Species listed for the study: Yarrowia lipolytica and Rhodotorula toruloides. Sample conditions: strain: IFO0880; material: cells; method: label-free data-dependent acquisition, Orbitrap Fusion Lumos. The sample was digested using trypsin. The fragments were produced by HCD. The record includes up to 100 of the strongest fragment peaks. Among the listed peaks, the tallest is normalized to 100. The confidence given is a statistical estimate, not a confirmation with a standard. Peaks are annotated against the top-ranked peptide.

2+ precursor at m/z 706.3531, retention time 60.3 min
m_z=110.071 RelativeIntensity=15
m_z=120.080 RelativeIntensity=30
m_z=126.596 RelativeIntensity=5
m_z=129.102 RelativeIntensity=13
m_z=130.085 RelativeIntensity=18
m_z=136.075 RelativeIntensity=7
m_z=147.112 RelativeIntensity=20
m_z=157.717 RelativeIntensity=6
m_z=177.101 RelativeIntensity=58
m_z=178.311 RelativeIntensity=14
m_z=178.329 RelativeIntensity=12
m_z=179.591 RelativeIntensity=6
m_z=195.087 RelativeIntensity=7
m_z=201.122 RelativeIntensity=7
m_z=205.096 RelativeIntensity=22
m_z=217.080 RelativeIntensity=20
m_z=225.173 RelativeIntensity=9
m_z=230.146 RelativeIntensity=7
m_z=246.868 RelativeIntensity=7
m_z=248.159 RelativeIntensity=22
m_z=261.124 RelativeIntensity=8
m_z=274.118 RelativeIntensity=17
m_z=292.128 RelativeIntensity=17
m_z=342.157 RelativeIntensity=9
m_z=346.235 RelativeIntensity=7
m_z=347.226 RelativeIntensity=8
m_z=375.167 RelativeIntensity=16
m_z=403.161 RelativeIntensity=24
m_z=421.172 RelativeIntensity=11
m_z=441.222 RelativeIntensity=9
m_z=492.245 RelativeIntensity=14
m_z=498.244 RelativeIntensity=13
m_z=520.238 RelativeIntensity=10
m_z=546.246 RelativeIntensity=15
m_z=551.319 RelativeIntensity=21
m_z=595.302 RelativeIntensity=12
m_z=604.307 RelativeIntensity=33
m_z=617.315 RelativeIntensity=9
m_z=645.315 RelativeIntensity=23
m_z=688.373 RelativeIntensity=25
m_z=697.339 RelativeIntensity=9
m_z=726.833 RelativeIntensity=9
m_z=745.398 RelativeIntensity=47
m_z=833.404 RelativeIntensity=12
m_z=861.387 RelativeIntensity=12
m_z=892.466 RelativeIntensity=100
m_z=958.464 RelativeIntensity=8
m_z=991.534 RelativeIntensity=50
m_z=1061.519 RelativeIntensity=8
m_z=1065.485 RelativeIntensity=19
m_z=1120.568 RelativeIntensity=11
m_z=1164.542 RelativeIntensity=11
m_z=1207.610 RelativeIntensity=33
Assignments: {"147.112": "y1+", "248.159": "y2+", "347.226": "y3+", "551.319": "y5+", "688.373": "y6+", "745.398": "y7+", "892.466": "y8+", "991.534": "y9+", "1120.568": "y10+", "1207.610": "y11+", "604.307": "y11++", "205.096": "b2+", "292.128": "b3+", "421.172": "b4+", "520.238": "b5+", "861.387": "b8+", "1065.485": "b10+", "1164.542": "b11+", "129.102": "y1-H2O+", "130.085": "y1-NH3+", "230.146": "y2-H2O+", "595.302": "y11-H2O++", "274.118": "b3-H2O+", "403.161": "b4-H2O+", "177.101": "a2+", "492.245": "a5+", "697.339": "p-H2O++", "195.087": "internal-GH", "201.122": "internal-VT", "217.080": "internal-SE", "342.157": "internal-FGH", "441.222": "internal-VFGH", "110.071": "immonium H", "120.080": "immonium F"}
ID: GFSEVFGHGFVTK (0.99)
PTMs: none
Error: -1.1 ppm
Matched intensity: 79%
Backbone bonds with an ion: 10 of 12
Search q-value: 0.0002
Order not shown by the fragments: G1-F2, G9-F10